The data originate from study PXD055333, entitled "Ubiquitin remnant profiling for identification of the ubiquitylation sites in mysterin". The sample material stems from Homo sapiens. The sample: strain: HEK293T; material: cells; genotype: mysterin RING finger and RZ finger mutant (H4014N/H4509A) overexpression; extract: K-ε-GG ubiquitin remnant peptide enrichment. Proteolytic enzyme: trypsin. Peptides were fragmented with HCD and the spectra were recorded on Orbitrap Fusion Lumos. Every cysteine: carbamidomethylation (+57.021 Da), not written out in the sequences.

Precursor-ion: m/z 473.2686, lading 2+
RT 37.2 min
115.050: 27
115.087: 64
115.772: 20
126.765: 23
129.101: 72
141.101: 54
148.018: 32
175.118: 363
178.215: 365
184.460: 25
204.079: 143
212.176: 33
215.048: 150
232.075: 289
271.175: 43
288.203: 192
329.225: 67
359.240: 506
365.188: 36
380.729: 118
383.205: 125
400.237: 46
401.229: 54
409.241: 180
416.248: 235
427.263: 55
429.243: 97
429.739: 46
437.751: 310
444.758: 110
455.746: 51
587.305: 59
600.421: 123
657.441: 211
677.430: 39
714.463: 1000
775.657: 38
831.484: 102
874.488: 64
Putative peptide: ACK[+114.0429]LAIR
Reliability: almost certain, 99%
Molecular formula: C39H72N14O11S
Error: +0.1 ppm
Cleavages seen: 5 of 6
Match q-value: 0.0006
Protein match: Transitional endoplasmic reticulum ATPase (VCP, P55072)
Protein positions: 694-700
Measured neutral mass: 944.523 Da
Order not fixed by the main ion series: K3-L4
Fragment matches:
  175.118 y1+
  204.079 a2+
  232.075 b2+
  271.175 y2-NH3+
  288.203 y2+
  359.240 y3+
  427.263 internal K[+114.0429]LA
  437.751 y6++
  714.463 y5+
  874.488 y6+